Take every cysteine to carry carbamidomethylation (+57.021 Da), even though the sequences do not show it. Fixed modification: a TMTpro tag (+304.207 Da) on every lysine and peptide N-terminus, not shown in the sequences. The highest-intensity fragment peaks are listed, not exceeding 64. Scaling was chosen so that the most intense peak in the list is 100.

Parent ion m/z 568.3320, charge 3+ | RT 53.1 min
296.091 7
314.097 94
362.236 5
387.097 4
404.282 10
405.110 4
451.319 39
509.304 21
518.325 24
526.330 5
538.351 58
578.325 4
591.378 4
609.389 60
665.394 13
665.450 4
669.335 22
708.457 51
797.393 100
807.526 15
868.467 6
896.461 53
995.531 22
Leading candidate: GFCQVVVASK
Probability: 0.99
Mods: only the fixed ones
Chemical formula: C64[13C]14H129N15[15N]4O20S
Explained intensity: 73%
Taxon: Homo sapiens
Order not fixed by the main ion series: none
Marked peaks:
362.236	b1
451.319	y1
509.304	b2
538.351	y2
591.378	y3-H2O
609.389	y3
669.335	b3
708.457	y4
797.393	b4
807.526	y5
868.467	a5
896.461	b5
995.531	b6

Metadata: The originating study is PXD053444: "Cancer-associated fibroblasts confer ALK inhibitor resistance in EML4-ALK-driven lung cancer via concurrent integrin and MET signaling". Source organism: Homo sapiens. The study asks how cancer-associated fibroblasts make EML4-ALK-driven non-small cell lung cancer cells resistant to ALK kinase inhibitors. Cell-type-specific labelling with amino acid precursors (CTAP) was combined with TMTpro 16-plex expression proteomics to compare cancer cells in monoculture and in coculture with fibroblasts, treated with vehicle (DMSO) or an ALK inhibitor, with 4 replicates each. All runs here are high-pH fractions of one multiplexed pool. Protease for the digest: trypsin. Tandem mass spectra were obtained on Q Exactive.